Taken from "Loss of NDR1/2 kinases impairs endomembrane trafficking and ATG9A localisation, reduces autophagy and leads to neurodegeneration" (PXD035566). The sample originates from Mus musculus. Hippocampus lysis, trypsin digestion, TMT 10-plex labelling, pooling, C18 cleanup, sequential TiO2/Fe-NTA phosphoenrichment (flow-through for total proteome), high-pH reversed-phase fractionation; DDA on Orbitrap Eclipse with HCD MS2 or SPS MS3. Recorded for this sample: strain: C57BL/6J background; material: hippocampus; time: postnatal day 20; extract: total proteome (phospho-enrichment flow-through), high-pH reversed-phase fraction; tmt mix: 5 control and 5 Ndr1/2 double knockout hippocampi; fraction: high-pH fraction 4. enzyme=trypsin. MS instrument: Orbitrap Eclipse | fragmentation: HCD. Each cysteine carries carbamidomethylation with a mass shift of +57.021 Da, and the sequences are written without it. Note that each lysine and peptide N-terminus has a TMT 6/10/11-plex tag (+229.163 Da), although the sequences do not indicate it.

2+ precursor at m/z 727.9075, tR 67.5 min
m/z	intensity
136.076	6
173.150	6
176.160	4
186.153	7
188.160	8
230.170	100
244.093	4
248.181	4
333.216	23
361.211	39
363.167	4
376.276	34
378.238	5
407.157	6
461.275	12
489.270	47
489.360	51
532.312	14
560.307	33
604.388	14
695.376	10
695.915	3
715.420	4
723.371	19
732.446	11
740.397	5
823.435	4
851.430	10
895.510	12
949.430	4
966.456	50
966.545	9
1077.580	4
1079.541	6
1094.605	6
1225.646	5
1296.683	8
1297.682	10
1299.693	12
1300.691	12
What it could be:
1. MQAYQDIK	99%
Molecular formula: C59[13C]8H109N13[15N]2O18S
Calculated monoisotopic mass: 1453.8005 Da
Explained intensity: 86%
Bond coverage: 7 of 7
Order not shown by the fragments: none
Ion assignments: 230.170 = whole tag | 489.360 = y2 | 966.456 = b6 | 489.270 = b2 | 361.211 = b1 | 376.276 = y1 | 560.307 = b3 | 333.216 = a1 | 723.371 = b4 | 532.312 = a3 | 604.388 = y3 | 461.275 = a2 | 895.510 = y5 | 732.446 = y4 | 695.376 = a4 | 851.430 = b5 | 966.545 = y6 | 136.076 = Imm-Y | 1079.541 = b7 | 407.157 = int YQD | 1094.605 = y7 | 823.435 = a5 | 949.430 = b6-NH3 | 715.420 = y4-NH3 | 244.093 = int QD | 1077.580 = y7-NH3 | 363.167 = int QAY